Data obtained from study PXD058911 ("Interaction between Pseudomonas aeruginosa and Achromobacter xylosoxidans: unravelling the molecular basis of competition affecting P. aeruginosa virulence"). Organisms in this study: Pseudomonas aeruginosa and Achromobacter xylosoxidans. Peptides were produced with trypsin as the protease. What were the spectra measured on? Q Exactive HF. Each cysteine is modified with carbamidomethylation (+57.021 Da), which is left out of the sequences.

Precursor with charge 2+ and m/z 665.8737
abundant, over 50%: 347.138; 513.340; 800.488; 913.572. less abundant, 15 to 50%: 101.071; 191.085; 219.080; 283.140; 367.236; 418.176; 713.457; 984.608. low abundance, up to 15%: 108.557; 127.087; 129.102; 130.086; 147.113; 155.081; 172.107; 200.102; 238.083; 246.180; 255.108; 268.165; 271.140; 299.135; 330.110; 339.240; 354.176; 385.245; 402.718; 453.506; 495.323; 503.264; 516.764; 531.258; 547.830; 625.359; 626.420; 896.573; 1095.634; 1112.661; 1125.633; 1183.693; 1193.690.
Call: M[+15.9949]AQALSSLPGLVK
Assignment confidence: very high
Not ruled out: nothing close
PTMs: oxidation on M1
Formula: C58H103N15O18S
Calculated mass: 1329.7326 Da
Organism: Pseudomonas aeruginosa
Observed mass: 1329.733 Da
Stretches of unproven order: P9-L11
Fragment assignments: {"imm. Q": 101.071, "y1-H2O": 129.102, "y1-NH3": 130.086, "y1": 147.113, "b2-CH4SO": 155.081, "AQ-CO internal": 172.107, "a2": 191.085, "AQ internal": 200.102, "b2": 219.080, "y2": 246.180, "LPG internal": 268.165, "AQA internal": 271.140, "b3-CH4SO": 283.140, "b3-NH3": 330.110, "b3": 347.138, "b4-CH4SO": 354.176, "PGLV internal": 367.236, "b4": 418.176, "a5": 503.264, "y5": 513.340, "b5": 531.258, "y11-H2O(2+)": 547.830, "y6": 626.420, "y7": 713.457, "y8": 800.488, "y9": 913.572, "y10": 984.608, "y11-NH3": 1095.634, "y11": 1112.661, "y12": 1183.693}